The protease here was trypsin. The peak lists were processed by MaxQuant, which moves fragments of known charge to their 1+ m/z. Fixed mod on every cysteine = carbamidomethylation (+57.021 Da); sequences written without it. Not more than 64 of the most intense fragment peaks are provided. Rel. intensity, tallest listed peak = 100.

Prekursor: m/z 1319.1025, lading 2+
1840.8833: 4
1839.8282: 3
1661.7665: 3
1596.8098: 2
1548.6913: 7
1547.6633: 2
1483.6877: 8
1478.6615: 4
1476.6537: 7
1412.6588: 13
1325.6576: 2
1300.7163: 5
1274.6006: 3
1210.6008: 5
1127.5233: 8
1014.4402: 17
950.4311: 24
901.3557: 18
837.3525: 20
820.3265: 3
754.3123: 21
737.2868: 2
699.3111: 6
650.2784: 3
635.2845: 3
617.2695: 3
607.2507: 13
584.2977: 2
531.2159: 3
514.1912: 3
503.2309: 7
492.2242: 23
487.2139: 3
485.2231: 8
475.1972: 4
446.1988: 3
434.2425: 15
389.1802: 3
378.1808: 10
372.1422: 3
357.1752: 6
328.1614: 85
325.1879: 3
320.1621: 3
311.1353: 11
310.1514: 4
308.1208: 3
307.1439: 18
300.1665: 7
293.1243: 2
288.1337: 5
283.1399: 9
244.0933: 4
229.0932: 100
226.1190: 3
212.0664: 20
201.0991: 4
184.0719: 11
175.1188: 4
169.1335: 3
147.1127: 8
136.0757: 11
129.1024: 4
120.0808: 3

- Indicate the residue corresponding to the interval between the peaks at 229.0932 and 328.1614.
  A difference of 99.0682 is observed; it matches valine (V), residue mass 99.0684.

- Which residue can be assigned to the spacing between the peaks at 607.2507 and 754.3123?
  gap=147.0616; residue=phenylalanine (F); residue mass=147.0684

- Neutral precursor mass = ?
  M = (m/z − 1.00728) × 2 = 2636.190 Da.

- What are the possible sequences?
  {"NNVYGSVNELASDFILM[Oxidation]FDNACK": "very high, 99%"}

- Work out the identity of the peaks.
  229.0932 is b2 | 328.1614 is b3 | 492.2242 is y4 | 754.3123 is y6 | 837.3525 is y7-CH4SO | 212.0664 is b2-NH3 | 307.1439 is y2 | 901.3557 is y7 | 1014.4402 is y8 | 607.2507 is y5 | 1412.6588 is y12-CH4SO | 136.0757 is Imm-Y | 311.1353 is b3-NH3 | 378.1808 is y3 | 1127.5233 is y9 | 1483.6877 is y13-CH4SO | 147.1127 is y1 | 1476.6537 is y12 | 300.1665 is a3 | 357.1752 is NEL internal | 1210.6008 is y10-CH4SO | 310.1514 is b3-H2O | 475.1972 is y4-NH3 | 244.0933 is NE internal | 129.1024 is y1-H2O | 201.0991 is a2 | 531.2159 is b5-NH3 | 617.2695 is b6-H2O | 120.0808 is Imm-F | 320.1621 is VYG internal | 1274.6006 is y10 | 635.2845 is b6 | 737.2868 is y6-NH3

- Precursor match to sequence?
  The m/z calculates to 1319.1016, so the error is +0.7 ppm.

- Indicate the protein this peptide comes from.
  Protein polybromo-1 isoform X1 (LOC118270246, A0A9R0DVM1, Spodoptera frugiperda), residues 708 to 730 (not unique: other genes encoding it, 1).

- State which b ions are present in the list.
  b2, b3 and b6.

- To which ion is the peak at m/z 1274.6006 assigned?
  m/z 1274.6006: y10, the last 10 residues (FILMFDNACK), charge 1+.